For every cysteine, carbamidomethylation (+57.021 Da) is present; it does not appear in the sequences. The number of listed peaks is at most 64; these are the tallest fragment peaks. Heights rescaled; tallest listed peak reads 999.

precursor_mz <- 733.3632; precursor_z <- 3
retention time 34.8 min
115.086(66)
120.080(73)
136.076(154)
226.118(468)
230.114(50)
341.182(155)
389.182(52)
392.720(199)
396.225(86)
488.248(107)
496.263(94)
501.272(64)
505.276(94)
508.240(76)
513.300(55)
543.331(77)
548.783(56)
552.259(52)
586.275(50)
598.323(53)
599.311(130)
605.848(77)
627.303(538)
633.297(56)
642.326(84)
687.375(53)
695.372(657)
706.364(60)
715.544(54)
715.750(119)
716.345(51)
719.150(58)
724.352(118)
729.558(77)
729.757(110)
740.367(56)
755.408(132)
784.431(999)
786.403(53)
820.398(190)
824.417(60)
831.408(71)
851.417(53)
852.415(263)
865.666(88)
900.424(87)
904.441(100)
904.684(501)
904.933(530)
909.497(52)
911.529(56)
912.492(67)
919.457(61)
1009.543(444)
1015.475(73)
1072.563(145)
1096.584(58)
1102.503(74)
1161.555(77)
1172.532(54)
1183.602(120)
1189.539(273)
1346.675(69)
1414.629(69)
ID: RNPQMPQYSSPQPGSALSPR
Assignment confidence: 99%
Mods: none
Intensity explained: 53%
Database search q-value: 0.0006
Taxon: Homo sapiens
Cleavage: one end was not made by the enzyme
What each peak is: Imm-Y = 136.076 | int. PQ = 226.118 | int. PQY = 389.182 | y8²⁺ = 392.720 | b4 = 496.263 | y10²⁺ = 505.276 | b8²⁺ = 508.240 | y5 = 543.331 | y11²⁺ = 548.783 | b10-H2O²⁺ = 586.275 | a5 = 599.311 | b5 = 627.303 | y7 = 687.375 | b6 = 724.352 | y8 = 784.431 | y15²⁺ = 786.403 | a7 = 824.417 | b7 = 852.415 | y9 = 912.492 | y10 = 1009.543 | b8 = 1015.475 | y11 = 1096.584 | b9 = 1102.503 | a10 = 1161.555 | b10-NH3 = 1172.532 | y12 = 1183.602 | b10 = 1189.539 | y13 = 1346.675 | b12 = 1414.629

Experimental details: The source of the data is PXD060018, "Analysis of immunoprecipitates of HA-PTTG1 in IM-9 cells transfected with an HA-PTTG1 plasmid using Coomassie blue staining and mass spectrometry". Sample source (organism): Homo sapiens. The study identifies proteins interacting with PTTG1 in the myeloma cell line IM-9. Recorded for this sample: strain: IM-9; material: cells; genotype: overexpression of HA-PTTG1; treatment: anti-HA immunoprecipitation (bait HA-PTTG1); extract: anti-HA agarose immunoprecipitate, SDS-PAGE gel bands. Proteins were proteolysed with trypsin. MS2 spectra: HCD, acquired on LTQ Orbitrap.